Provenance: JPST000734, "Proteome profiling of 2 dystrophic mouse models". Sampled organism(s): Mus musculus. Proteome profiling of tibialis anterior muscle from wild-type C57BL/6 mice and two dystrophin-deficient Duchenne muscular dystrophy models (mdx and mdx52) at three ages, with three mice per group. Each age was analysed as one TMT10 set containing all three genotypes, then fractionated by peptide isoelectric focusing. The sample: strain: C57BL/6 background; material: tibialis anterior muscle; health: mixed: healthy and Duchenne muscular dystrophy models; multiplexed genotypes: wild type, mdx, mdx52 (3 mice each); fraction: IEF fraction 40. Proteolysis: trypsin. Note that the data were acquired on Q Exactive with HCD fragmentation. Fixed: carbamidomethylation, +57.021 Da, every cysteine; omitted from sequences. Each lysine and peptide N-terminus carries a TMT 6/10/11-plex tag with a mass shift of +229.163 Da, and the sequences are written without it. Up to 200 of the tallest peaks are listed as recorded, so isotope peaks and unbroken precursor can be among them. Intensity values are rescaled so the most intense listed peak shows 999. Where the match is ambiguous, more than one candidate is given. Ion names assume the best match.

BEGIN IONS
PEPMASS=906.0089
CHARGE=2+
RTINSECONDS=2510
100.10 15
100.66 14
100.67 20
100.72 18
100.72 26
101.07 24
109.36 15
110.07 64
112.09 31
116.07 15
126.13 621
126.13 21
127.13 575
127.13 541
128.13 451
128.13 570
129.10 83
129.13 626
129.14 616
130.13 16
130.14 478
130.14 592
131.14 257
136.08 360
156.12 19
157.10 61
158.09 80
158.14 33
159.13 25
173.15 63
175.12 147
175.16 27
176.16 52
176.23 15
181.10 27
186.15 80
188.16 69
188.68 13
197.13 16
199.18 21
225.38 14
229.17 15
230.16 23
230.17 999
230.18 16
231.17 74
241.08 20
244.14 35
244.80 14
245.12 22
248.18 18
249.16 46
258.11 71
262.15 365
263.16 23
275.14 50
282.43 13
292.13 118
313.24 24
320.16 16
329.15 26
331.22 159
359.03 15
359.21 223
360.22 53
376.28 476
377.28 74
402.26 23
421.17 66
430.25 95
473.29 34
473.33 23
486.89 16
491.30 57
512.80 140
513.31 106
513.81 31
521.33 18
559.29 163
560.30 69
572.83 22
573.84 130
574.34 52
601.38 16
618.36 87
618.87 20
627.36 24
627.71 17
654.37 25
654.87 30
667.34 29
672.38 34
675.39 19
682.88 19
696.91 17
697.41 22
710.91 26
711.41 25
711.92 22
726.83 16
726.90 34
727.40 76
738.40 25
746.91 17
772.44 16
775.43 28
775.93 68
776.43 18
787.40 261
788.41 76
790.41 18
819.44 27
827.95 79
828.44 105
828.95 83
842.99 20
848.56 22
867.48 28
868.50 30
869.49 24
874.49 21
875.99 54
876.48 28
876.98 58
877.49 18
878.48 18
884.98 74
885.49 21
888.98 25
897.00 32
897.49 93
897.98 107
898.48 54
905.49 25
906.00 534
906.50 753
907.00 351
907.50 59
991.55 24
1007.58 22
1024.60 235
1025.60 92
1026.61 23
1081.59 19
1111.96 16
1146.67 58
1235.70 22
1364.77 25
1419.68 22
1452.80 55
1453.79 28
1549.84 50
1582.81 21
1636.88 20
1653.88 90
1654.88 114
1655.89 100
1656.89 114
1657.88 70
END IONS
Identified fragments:
R-NH3 immonium: 112.09
tag reporter: 126.13
tag reporter: 126.13
tag reporter: 127.13
tag reporter: 127.13
tag reporter: 128.13
tag reporter: 128.13
tag reporter: 129.13
tag reporter: 129.14
tag reporter: 130.13
tag reporter: 130.14
tag reporter: 130.14
tag reporter: 131.14
Y immonium: 136.08
y1-NH3+: 158.09
y1+: 175.12
cleaved tag: 230.17
cleaved tag isotope: 231.17
y2-H2O+: 244.14
y2-NH3+: 245.12
y2+: 262.15
y2+ isotope: 263.16
a1+: 331.22
b1+: 359.21
b1+ isotope: 360.22
a2+: 402.26
b2+: 430.25
y6++: 512.80
y6++ isotope: 513.31
y6++ 2nd isotope: 513.81
b3+: 559.29
b3+ isotope: 560.30
b6++: 572.83
b7++: 654.37
b7++ isotope: 654.87
y5+: 667.34
b4+: 672.38
b8++: 710.91
b8++ isotope: 711.41
b8++ 2nd isotope: 711.92
y10++: 726.90
b9++: 775.43
b5+: 787.40
b5+ isotope: 788.41
precursor-H2O++: 897.00
precursor-NH3++: 897.49
precursor++: 906.00
precursor++ isotope: 906.50
precursor++ 2nd isotope: 907.00
precursor++ 3rd isotope: 907.50
y6-NH3+: 1007.58
y6+: 1024.60
y6+ isotope: 1025.60
y6+ 2nd isotope: 1026.61
y10+: 1452.80
y10+ isotope: 1453.79
b9+: 1549.84
b10+: 1636.88
Peptide: EAELDKYLESR, very likely
Monoisotopic mass: 1809.9878 Da; Share of listed intensity explained: 72%; Backbone bonds with an ion: 10 of 10; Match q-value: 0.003; Source protein: Protein phosphatase 1A (Ppm1a, P49443); Species: Mus musculus; Neutral mass: 1810.003 Da; Residues whose order the peaks leave open: none